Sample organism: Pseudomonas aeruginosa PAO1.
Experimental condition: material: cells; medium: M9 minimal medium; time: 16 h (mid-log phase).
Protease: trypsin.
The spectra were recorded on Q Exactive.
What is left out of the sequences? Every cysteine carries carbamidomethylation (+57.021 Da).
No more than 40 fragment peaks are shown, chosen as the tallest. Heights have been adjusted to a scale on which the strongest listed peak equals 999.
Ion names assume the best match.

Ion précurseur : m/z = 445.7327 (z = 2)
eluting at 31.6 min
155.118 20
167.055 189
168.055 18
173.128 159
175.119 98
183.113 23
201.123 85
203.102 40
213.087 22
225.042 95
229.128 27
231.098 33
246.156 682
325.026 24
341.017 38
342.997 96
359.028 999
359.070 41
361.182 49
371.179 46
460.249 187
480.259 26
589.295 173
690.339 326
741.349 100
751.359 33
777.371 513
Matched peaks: 175.119 y1, 246.156 y2, 361.182 y3, 460.249 y4, 589.295 y5, 690.339 y6, 777.371 y7, 201.123 b2, 229.128 y2-NH3, 183.113 b2-H2O, 173.128 a2, 203.102 int(TE-CO), 213.087 int(TE-H2O), 231.098 int(TE)
First choice: ISTEVDAR
Reliability: firm
PTMs: none
Calculated mass: 889.4505 Da
Precursor mass error: +0.4 ppm
Intensity explained: 58%
Bond coverage: 7 of 7
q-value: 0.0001
Organism: Pseudomonas aeruginosa
Observed mass: 889.451 Da
Residues the ladder does not order: none